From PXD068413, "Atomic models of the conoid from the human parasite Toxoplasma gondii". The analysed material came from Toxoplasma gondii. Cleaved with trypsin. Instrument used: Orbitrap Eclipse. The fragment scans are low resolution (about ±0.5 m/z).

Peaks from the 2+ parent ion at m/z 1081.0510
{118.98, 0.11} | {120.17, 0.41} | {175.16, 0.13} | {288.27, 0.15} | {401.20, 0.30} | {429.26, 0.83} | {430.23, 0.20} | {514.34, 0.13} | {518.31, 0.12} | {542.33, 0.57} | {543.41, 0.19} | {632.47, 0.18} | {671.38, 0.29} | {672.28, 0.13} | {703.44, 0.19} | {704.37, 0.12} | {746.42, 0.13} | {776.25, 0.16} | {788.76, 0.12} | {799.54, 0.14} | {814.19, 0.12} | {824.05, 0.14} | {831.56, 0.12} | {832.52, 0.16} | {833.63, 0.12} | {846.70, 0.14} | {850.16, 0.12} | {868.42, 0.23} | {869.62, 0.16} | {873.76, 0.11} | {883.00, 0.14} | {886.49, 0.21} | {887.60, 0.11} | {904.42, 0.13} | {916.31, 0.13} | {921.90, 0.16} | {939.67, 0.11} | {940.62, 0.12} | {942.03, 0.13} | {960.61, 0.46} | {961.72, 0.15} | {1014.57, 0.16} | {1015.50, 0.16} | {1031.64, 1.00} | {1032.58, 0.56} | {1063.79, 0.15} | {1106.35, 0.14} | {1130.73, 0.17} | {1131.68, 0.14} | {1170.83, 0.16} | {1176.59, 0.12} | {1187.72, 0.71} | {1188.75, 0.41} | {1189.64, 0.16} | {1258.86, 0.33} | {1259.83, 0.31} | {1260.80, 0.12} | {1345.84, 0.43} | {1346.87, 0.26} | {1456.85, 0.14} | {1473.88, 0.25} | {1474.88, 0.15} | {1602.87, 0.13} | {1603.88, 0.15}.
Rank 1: QVAFLEQSAGVAEQANTELR
Posterior probability: 99%
Other contenders: nothing close
Mods: none | Elemental formula: C92H149N27O33 | Theoretical neutral mass: 2160.0811 Da | Error: +2.9 ppm | Matched intensity: 65% | Bonds covered: 12 of 19 | From protein: Uncharacterized protein (TGRH88_028020, A0A7J6K6Q1) | Position in protein: 1189-1208 | Protein's organism: Toxoplasma gondii | Neutral mass: 2160.087 Da | Order taken from the database: Q1-L5, G10-A12, T17-E18
Ion assignments: 120.17 [immonium F]; 175.16 [y1+]; 288.27 [y2+]; 429.26 [b4-NH3+]; 430.23 [b4-NH3+ isotope]; 518.31 [y4+]; 542.33 [b5-NH3+]; 543.41 [b5-NH3+ isotope]; 632.47 [y5+]; 671.38 [b6-NH3+]; 672.28 [b6-NH3+ isotope]; 703.44 [y6+]; 799.54 [b7-NH3+]; 831.56 [y7+]; 886.49 [b8-NH3+]; 887.60 [b8-NH3+ isotope]; 960.61 [y8+]; 961.72 [y8+ isotope]; 1014.57 [b10-NH3+ or y9-NH3+]; 1031.64 [y9+ or b10+]; 1130.73 [y10+ or b11+]; 1187.72 [y11+]; 1188.75 [y11+ isotope]; 1258.86 [y12+]; 1259.83 [y12+ isotope]; 1345.84 [y13+]; 1346.87 [y13+ isotope]; 1456.85 [y14-NH3+]; 1473.88 [y14+]; 1474.88 [y14+ isotope]; 1602.87 [y15+]; 1603.88 [y15+ isotope]